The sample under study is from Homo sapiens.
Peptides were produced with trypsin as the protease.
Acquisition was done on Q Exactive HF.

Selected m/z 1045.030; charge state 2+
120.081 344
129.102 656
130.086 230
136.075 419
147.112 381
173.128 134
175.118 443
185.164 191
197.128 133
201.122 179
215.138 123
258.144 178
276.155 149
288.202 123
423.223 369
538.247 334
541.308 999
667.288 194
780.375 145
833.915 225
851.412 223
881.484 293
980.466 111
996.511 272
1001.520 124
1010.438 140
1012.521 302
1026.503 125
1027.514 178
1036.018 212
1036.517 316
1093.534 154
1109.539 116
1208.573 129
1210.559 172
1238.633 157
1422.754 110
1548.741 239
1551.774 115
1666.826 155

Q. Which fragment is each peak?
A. imm(F) (120.08), y1-H2O (129.10), y1-NH3 (130.09), y1 (147.11), a2 (185.16), y2-H2O (258.14), y2 (276.16), y3 (423.22), y4 (538.25), b5 (541.31), y5 (667.29), y6 (780.38), b15++ (833.92), y7 (851.41), b8 (881.48), b9 (996.51), prec-H2O++ (1036.02), prec-NH3++ (1036.52), y9 (1093.53), y10 (1208.57), b11 (1238.63), b13 (1422.75), y13 (1548.74), b15 (1666.83)

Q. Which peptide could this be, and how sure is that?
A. LVGRDPKN(+0.98)N(+0.98)LEALEDFEK
Confidence: firm

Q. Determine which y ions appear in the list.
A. y1, y2, y3, y4, y5, y6, y7, y9, y10 and y13.

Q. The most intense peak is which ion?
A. That peak, m/z 541.308, is b5: the first 5 residues (LVGRD), charge 1+.

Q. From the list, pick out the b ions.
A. b5, b8, b9, b11, b13 and b15.

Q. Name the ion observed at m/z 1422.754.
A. Ion: b13. m/z: 1422.754. Corresponds to the first 13 residues (LVGRDPKNNLEAL), charge 1+.